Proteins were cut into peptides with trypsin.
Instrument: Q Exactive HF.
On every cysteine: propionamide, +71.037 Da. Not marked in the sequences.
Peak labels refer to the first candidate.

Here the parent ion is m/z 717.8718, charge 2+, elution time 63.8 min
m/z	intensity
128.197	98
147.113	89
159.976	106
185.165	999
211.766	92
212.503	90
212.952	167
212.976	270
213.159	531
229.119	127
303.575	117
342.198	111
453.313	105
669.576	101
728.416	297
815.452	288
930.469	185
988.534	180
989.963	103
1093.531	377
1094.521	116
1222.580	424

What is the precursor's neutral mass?
1433.729 Da, where the mass equals 2 times (m/z − 1.00728).

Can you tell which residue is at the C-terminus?
Lysine (K)

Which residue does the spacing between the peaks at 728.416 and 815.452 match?
Between the peaks lies a gap of 87.036, matching serine (S), for which the residue mass is 87.032.

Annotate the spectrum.
147.113 -> y1 | 728.416 -> y6 | 815.452 -> y7 | 930.469 -> y8 | 1093.531 -> y9 | 1222.580 -> y10 | 213.159 -> b2 | 342.198 -> b3 | 185.165 -> a2 | 229.119 -> internal VE

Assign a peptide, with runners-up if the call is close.
IVEYDSPEELLK
Probability correct: 99%

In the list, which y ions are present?
y1, y6, y7, y8, y9 and y10.